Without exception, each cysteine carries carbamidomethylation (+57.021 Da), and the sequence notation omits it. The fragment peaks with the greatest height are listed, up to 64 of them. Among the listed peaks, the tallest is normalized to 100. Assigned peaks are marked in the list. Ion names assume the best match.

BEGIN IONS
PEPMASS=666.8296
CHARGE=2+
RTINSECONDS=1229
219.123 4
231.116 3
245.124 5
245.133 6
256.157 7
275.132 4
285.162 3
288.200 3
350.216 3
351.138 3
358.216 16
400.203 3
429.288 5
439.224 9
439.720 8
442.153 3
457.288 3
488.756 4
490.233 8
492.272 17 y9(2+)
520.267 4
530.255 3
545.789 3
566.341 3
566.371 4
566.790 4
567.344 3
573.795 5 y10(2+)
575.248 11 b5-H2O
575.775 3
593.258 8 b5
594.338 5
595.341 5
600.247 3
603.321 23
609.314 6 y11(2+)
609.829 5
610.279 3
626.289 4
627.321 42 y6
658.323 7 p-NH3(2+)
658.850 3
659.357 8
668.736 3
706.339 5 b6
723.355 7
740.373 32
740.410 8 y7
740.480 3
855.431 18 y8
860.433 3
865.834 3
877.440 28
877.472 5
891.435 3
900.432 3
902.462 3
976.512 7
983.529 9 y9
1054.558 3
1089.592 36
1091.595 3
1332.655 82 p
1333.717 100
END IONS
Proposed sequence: DAYKDLPGSNPR - confident
Modified residues: none
Monoisotopic mass: 1331.6470 Da
Error: -1.7 ppm
Intensity explained: 34%
Backbone bonds with an ion: 6 of 11
Precursor neutral mass: 1331.645 Da
Order taken from the database: P7-R12
Apparently also in the isolation window: MIIVHHLNNSR (2+, m/z 667.36): 245.133 b2 | 358.216 b3 | 490.233 y4 | 603.321 y5 | 877.440 y7 | 976.512 y8 | 1089.592 y9

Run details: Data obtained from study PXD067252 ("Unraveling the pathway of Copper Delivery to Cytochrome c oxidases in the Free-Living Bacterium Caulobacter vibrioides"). Sample: Caulobacter vibrioides NA1000. The sample: strain: NA1000; material: whole cells. The proteins underwent trypsin digestion. MS/MS acquired on timsTOF Pro.